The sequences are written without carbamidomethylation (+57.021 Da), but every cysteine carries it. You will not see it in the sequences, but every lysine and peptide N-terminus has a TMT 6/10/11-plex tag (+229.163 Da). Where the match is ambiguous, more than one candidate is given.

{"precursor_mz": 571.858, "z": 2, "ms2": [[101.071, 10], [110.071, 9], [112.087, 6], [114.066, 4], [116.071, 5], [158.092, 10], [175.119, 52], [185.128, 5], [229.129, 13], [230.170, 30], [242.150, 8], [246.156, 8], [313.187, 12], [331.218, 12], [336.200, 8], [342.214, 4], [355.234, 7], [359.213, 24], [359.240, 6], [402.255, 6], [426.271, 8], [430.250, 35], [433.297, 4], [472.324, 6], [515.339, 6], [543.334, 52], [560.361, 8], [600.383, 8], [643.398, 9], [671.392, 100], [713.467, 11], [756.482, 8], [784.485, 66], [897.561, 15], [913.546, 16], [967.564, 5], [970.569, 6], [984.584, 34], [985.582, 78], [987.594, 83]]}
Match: EAIQLIAR (99%)
Molecular formula: C48[13C]4H92N13[15N]O14
Theoretical neutral mass: 1141.7022 Da
Explained intensity: 58%
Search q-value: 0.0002
Organism: Homo sapiens
Measured neutral mass: 1141.701 Da
Order not shown by the fragments: none
What each peak is: 175.119 y1 +R | 246.156 y2 +A | 359.240 y3 +I | 472.324 y4 +L | 600.383 y5 +Q | 713.467 y6 +I | 359.213 b1 +E | 430.250 b2 +A | 543.334 b3 +I | 671.392 b4 +Q | 897.561 b6 +LI | 158.092 y1-17 | 229.129 y2-17 | 342.214 y3-17 | 331.218 a1 | 402.255 a2 | 515.339 a3 | 643.398 a4 | 185.128 internal AI | 242.150 internal IQ | 313.187 internal AIQ | 355.234 internal IQL | 426.271 internal AIQL | 101.071 imm(Q) | 112.087 imm(R-17) | 230.170 tag ion

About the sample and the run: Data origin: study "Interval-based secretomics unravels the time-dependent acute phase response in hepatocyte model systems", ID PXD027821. Derived from Homo sapiens. Experimental condition: material: secretome (cell culture supernatant). Protease for the digest: trypsin. Acquisition was done on Q Exactive.